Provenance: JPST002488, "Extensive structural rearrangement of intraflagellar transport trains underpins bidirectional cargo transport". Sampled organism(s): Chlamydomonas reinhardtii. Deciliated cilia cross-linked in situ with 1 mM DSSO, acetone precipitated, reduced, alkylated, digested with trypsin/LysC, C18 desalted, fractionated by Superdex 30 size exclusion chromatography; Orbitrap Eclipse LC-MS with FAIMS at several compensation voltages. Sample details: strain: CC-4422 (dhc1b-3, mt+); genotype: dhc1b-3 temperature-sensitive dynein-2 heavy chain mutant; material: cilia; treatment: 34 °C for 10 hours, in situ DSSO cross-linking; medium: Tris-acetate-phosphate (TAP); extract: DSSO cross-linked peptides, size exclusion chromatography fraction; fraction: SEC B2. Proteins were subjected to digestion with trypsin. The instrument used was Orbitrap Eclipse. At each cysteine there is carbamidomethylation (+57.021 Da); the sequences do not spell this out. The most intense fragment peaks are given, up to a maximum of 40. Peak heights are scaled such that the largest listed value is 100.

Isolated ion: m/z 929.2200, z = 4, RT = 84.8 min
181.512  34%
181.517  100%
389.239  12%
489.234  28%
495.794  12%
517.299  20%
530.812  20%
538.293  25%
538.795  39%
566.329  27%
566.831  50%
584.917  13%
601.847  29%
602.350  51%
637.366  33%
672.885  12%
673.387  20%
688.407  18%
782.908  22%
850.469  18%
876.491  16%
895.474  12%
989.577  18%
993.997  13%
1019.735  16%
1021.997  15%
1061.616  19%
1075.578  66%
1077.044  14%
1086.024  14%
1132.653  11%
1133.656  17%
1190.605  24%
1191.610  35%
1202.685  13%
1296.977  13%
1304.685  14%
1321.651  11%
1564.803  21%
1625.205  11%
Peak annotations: 389.239 [y3] | 489.234 [int. DPYL] | 517.299 [y4] | 530.812 [b11++] | 538.293 [y9++] | 566.329 [b12++] | 601.847 [b13++] | 637.366 [b14++] | 672.885 [b15++] | 673.387 [b15++ isotope] | 850.469 [y7] | 876.491 [b9] | 989.577 [b10] | 1075.578 [y9] | 1190.605 [y10] | 1202.685 [b13]
Candidates: {"EALLHVAAALAAAAAAEEGGFTDPYLDPQYGIQLEK": "90%"}
Formula: C168H257N41O54
Intensity explained: 40%
Backbone bonds with an ion: 12 of 35
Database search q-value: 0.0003
Protein match: adenylate kinase (CHLRE_06g249900v5, A8HYW3)
Residues: 1187-1222
Protein's organism: Chlamydomonas reinhardtii
Measured neutral mass: 3712.851 Da
Residues the ladder does not order: E1-A9, A16-L26, P28-Q29, Y30-I32, L34-K36